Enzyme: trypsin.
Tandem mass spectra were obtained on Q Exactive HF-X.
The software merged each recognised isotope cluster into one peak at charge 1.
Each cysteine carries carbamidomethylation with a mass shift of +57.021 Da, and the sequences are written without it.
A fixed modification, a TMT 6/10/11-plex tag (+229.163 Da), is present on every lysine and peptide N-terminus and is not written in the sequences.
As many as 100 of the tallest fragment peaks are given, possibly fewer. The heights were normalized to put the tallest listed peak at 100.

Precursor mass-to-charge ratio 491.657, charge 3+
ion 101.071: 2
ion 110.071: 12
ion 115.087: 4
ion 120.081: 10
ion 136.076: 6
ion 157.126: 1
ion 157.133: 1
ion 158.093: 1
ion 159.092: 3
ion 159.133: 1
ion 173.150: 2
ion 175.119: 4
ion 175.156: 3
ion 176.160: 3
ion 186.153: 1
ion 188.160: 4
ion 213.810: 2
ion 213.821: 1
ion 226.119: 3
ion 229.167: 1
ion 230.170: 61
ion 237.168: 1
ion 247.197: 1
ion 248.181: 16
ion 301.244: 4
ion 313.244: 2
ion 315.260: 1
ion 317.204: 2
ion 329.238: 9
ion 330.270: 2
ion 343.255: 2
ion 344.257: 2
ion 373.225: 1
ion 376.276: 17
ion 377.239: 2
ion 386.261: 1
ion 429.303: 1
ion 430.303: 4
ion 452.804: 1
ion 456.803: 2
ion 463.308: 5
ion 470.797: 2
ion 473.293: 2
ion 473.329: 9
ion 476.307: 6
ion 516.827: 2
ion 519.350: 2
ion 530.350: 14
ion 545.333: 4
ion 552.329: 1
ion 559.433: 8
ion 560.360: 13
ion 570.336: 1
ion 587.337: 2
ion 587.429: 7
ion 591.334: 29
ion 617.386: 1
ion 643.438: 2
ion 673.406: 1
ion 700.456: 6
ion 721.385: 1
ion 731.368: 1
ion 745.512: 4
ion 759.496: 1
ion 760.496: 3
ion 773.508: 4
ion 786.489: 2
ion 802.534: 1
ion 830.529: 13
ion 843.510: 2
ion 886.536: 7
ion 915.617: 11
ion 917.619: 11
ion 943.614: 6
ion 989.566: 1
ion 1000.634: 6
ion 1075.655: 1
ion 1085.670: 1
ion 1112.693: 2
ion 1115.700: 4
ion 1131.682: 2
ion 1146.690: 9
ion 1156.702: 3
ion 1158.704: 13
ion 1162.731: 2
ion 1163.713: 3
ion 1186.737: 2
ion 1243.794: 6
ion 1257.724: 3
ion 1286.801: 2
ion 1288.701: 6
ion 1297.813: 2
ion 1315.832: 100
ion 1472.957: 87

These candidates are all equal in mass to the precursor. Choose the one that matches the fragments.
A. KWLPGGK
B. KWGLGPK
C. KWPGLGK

The answer is B.

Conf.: confident
Matched peaks:
159.09 → imm W
230.17 → intact tag
237.17 → y2(2+)
376.28 → y1
463.31 → b4-18(2+)
473.33 → y2
530.35 → y3
559.43 → a1
587.43 → b1
643.44 → y4
700.46 → y5
745.51 → a2
773.51 → b2
802.53 → a3
830.53 → b3
886.54 → y6
915.62 → a4
943.61 → b4
1000.63 → b5
1472.96 → precursor